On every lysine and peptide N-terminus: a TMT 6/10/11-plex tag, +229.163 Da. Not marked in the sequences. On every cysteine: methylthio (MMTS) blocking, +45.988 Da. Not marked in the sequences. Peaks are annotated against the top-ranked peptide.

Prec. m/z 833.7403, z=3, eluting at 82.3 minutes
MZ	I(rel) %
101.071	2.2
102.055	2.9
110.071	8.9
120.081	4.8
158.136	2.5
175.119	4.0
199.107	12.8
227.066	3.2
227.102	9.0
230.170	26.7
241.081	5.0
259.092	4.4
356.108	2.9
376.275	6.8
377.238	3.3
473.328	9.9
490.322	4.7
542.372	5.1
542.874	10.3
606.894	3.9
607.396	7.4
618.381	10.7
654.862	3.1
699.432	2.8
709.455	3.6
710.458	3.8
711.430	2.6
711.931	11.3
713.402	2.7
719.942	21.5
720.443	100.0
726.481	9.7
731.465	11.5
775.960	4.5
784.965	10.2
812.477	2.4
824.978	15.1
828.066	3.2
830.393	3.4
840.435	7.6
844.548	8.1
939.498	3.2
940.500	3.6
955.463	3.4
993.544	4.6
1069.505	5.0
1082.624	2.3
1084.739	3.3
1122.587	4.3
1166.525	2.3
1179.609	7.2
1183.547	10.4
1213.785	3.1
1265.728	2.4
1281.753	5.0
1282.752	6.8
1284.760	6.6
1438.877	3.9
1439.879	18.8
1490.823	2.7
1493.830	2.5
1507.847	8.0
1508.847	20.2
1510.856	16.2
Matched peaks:
intact tag 230.170
b4 731.465
b3 618.381
y9 1183.547
H immonium 110.071
b5 844.548
y6 840.435
b8 1179.609
y8 1069.505
F immonium 120.081
b2 490.322
b6 993.544
b7 1122.587
y1 175.119
y7 955.463
b12 2+ 830.393
b1 377.238
parent-NH3 3+ 828.066
E immonium 102.055
y9-NH3 1166.525
Q immonium 101.071
Peptide matches:
1) FLQLLCEGHNNDFQNYLR | 99%
Modified residues: only the fixed ones
Molecular formula: C108[13C]4H168N29[15N]O31S2
Theoretical neutral mass: 2498.2038 Da
Error: -1.9 ppm
Protein: Ryanodine receptor 1 (Ryr1, E9PZQ0)
Residues whose order the peaks leave open: F13-L17

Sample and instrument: The sample derives from Mus musculus. Conditions of this sample: strain: C57BL/6J; material: quadriceps muscle; extract: TiO2 phosphopeptide enrichment (acetyl-lysine flow-through); sex: female; mixed groups: young, aged, aged + Corylin, pooled reference. Protein digestion was performed with trypsin. MS/MS acquired on Orbitrap Fusion Lumos.